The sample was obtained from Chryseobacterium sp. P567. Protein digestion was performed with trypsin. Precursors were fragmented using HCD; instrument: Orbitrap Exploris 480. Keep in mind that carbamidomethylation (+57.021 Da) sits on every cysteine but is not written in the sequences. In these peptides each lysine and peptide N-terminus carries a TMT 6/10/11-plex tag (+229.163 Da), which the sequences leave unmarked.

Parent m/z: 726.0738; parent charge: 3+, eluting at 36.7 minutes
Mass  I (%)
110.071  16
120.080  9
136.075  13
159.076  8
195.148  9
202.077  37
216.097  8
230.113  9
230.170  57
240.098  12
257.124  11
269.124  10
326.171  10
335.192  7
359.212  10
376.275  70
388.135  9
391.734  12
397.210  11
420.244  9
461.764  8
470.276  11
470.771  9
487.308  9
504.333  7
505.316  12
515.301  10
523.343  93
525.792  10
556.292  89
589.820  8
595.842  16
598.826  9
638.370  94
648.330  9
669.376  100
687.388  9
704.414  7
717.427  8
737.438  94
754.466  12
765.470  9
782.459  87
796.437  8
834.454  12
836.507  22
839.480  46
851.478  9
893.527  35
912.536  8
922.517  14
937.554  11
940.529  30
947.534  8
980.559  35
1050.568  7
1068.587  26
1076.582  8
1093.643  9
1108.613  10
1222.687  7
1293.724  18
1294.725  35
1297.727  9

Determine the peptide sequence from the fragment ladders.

Precursor neutral mass is 2175.200 Da (m/z 726.0738, charge state 3+).

y ions: C-terminus first, starting mass water plus a proton (19.018):
y1 376.275: +357.257 = K(+229.16)
y2 523.343: +147.068 = F
y3 638.370: +115.027 = D
y4 737.438: +99.068 = V
y5 836.507: +99.069 = V
y6 893.527: +57.020 = G
y7 980.559: +87.032 = S
y8 1108.613: +128.054 = Q
Whole peptide (MH+) minus the last y ion: 1067.59 = a gap of unknown composition

b ladder as read from the N-terminus, with a proton (1.007) as the base:
b 556.292: +555.285 = a mass that would fit Y + Y, after taking off the terminal +229.16
b 669.376: +113.084 = L/I
b 782.459: +113.083 = L/I
b 839.480: +57.021 = G
b 940.529: +101.049 = T
b 1068.587: +128.058 = Q

Combined: [555.285 Da]LLGTQQSGVVDFK. These steps give only the mass of each gap. L = Leu or Ile.

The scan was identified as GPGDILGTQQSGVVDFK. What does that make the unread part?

- [TMT6plex]-GPGD: calculated 555.286, observed 555.285
Calculated mass 2175.194 Da; observed 2175.200 Da.

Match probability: 99%
Explained peaks: 376.28 -> y1 | 523.34 -> y2 | 638.37 -> y3 | 737.44 -> y4 | 836.51 -> y5 | 893.53 -> y6 | 980.56 -> y7 | 1108.61 -> y8 | 556.29 -> b4 | 669.38 -> b5 | 782.46 -> b6 | 839.48 -> b7 | 940.53 -> b8 | 1068.59 -> b9 | 922.52 -> b8-H2O | 1050.57 -> b9-H2O | 754.47 -> a6 | 912.54 -> a8 | 159.08 -> int(GT) | 216.10 -> int(QS) | 230.11 -> int(TQ) | 257.12 -> int(QQ) | 120.08 -> imm. F | 230.17 -> intact tag
Another precursor seems to contribute: EGVTAFLEK (2+, m/z 726.43): 505.32 -> y2 | 515.30 -> b3 | 687.39 -> b5 | 765.47 -> y4 | 834.45 -> b6 | 937.55 -> y6 | 947.53 -> b7 | 1076.58 -> b8 | 1093.64 -> y8